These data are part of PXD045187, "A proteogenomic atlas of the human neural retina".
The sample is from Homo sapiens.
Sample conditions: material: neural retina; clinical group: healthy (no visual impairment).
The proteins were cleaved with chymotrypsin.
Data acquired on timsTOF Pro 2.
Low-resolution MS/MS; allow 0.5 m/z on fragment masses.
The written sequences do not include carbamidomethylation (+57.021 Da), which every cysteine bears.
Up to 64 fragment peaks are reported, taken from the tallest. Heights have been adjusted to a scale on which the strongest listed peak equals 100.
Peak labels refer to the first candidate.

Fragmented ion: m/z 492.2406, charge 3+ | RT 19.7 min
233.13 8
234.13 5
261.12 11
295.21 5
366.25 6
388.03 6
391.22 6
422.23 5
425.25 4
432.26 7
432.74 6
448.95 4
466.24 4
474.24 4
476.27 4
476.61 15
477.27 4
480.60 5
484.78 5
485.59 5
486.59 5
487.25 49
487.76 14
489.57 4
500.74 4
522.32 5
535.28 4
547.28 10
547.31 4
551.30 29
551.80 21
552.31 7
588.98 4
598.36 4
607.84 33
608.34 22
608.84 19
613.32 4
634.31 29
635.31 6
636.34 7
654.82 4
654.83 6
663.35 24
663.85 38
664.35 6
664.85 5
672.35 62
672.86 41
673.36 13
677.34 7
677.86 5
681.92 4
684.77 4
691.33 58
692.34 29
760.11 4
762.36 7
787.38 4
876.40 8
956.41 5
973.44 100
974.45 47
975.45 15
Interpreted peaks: {"432.26": "y3", "547.28": "y4", "634.31": "y5", "691.33": "y6", "762.36": "y7", "876.40": "y8", "973.44": "y9", "487.25": "y9^2", "551.30": "y10^2", "607.84": "y11^2", "672.35": "y12^2", "261.12": "b2", "522.32": "b10^2", "663.35": "y12-H2O^2", "233.13": "a2", "635.31": "y5 M+1", "692.34": "y6 M+1", "974.45": "y9 M+1"}
Likeliest peptide: MELKPNAGSDRAW
Chance of being right: 0.99
Modifications: none
Matched intensity: 58%
Cleavages seen: 10 of 12
Protein match: Ran-specific GTPase-activating protein (RANBP1, P43487)
Species: Homo sapiens
Precursor neutral mass: 1473.700 Da
Termini: one end was not made by the enzyme
Order not fixed by the main ion series: R11-W13